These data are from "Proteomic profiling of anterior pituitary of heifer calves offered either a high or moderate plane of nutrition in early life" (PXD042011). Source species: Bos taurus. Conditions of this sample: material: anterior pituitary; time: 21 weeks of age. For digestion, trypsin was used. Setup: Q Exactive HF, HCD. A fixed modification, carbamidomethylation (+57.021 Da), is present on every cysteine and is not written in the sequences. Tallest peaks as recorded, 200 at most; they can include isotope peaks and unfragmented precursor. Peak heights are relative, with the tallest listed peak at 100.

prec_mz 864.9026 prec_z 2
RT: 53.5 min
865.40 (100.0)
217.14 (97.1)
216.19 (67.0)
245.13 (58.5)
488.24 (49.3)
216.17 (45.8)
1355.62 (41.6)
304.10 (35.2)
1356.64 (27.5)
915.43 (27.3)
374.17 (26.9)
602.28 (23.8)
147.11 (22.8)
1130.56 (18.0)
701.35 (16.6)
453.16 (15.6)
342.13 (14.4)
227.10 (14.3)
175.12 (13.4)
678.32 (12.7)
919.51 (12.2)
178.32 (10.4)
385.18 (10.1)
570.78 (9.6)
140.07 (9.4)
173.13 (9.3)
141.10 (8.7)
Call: MLEPEDVDVVNPDEK, 0.99
Mods: none; Molecular formula: C73H117N17O29S; Mass error: -1.0 ppm; Source protein: Nesprin-2 (SYNE2, F1MF78); Position in protein: 258-272; Residues whose order the peaks leave open: M1-L2, P4-V7, D8-V9, P12-E14
Peak identities:
y1: 147.11
a2: 217.14
int. EP: 227.10
b2: 245.13
int. PED: 342.13
b3: 374.17
y4: 488.24
y5: 602.28
y12^2: 678.32
y6: 701.35
y8: 915.43
y12: 1355.62